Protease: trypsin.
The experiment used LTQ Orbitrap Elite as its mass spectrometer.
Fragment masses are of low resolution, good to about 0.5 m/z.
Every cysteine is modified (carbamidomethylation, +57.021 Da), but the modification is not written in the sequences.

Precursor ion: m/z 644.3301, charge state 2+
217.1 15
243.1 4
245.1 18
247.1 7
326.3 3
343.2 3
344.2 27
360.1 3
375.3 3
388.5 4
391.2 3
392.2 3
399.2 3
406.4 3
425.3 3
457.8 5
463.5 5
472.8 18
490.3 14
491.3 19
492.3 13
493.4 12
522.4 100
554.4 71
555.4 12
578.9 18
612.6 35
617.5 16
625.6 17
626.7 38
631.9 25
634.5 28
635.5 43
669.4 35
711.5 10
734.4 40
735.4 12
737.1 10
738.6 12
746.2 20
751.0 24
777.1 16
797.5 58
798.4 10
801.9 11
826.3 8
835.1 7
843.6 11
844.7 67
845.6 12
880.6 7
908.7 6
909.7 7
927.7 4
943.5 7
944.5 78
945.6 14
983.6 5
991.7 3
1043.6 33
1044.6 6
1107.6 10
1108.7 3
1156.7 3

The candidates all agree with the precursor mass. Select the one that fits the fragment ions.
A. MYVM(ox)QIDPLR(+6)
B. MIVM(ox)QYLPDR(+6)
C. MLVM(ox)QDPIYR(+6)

C, that is, MLVM(ox)QDPIYR(+6).

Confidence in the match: 99%
Fragment assignments:
y(4) 554.4
y(5) 669.4
y(6) 797.5
y(6)^2 399.2
y(7) 944.5
y(7)^2 472.8
y(8) 1043.6
y(8)^2 522.4
y(9) 1156.7
y(9)^2 578.9
b(2) 245.1
b(4) 491.3
b(6) 734.4
b(9) 1107.6
a(2) 217.1
y(2) or b(3) 344.2
precursor-H2O^2 635.5
y(4) isotope 555.4
b(6) isotope 735.4
y(6) isotope 798.4
y(7) isotope 945.6
y(8) isotope 1044.6
b(9) isotope 1108.7